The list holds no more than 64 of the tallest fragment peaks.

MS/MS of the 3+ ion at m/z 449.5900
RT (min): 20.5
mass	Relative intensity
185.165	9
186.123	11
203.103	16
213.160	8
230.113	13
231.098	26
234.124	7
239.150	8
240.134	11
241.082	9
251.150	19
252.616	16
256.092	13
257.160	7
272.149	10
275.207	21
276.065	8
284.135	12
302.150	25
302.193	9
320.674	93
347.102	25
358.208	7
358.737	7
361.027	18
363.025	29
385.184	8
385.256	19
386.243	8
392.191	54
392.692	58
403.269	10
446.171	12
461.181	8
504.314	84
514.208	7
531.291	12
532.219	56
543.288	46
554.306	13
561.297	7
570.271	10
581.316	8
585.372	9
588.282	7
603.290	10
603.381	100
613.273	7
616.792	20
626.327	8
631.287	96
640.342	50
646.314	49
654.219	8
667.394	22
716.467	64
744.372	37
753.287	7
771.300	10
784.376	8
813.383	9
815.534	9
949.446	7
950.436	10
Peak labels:
275.207 y2
403.269 y3
504.314 y4
603.381 y5
302.193 y5++
716.467 y6
358.737 y6++
815.534 y7
581.316 y10++
186.123 b2
461.181 b4
532.219 b5
631.287 b6
744.372 b7
385.256 y3-H2O
386.243 y3-NH3
585.372 y5-H2O
514.208 b5-H2O
613.273 b6-H2O
603.290 a6
185.165 internal VI-CO
213.160 internal VI
230.113 internal TQ
257.160 internal QK
276.065 internal DC[Carbamidomethyl]
347.102 internal DC[Carbamidomethyl]A
358.208 internal TQK
446.171 internal DC[Carbamidomethyl]AV
Matches:
* GKDC[Carbamidomethyl]AVIVTQKK (confidence 99%)
Mods: carbamidomethylation on C4
Molecular formula: C57H103N17O18S
Mass error: +7.0 ppm
Explained intensity: 48%
Bonds covered: 8 of 11
From protein: Proteasome subunit alpha type-6 (PSMA6, P60900)
Protein positions: 44-55
Species: Homo sapiens
Observed mass: 1345.748 Da
Order not fixed by the main ion series: G1-K2, D3-C4

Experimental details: The sample analysed here came from Homo sapiens. Sample conditions: material: exosomes (extracellular vesicles) from AML blasts; clinical group: acute myeloid leukemia; method: LC-MS/MS, Q Exactive. The peptides result from digestion with trypsin. Peptides were fragmented with HCD.